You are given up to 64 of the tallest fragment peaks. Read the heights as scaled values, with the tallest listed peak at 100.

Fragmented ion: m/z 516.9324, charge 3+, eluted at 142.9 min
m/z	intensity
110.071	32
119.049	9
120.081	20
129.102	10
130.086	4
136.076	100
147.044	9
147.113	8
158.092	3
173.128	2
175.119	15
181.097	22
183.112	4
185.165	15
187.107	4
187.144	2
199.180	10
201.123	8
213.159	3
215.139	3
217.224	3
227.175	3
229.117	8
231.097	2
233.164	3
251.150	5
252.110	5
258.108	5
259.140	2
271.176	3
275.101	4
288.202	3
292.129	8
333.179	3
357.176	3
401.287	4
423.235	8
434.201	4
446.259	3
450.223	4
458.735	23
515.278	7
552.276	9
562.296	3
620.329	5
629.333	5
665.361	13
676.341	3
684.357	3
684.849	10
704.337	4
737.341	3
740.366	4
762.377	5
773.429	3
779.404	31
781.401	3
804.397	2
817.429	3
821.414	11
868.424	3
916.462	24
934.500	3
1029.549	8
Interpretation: YQEVIHNLEFTR
Confidence: 0.99
Also possible: none in contention
Mods: none
Theoretical neutral mass: 1547.7732 Da
Explained intensity: 71%
Cleavages seen: 8 of 11
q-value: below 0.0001
Protein: Caprin-1b isoform X2 (caprin1b, A0A8M9P113)
Residues: 87-98
Organism: Danio rerio
Measured neutral mass: 1547.775 Da
Residues whose order the peaks leave open: Y1-Q2, E3-V4, F10-T11
Matched peaks:
imm. H	110.071
imm. F	120.081
imm. Y	136.076
y1-17	158.092
y1	175.119
int VI-28	185.165
int EV-28	201.123
int VI	213.159
int EV	229.117
int IH	251.150
int HN	252.110
int QE	258.108
y2-17	259.140
b2-17	275.101
b2	292.129
int QEV	357.176
y3	423.235
b7-17^2	434.201
y7-17^2	450.223
y7^2	458.735
y8^2	515.278
y4	552.276
y10-18^2	620.329
y10^2	629.333
y5	665.361
y11-18^2	684.357
y11-17^2	684.849
y6-17	762.377
y6	779.404
y7	916.462
y8	1029.549

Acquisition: Source species: Danio rerio. Recorded for this sample: material: whole brain homogenate. Proteolysis: trypsin. Mass spectrometer: Q Exactive.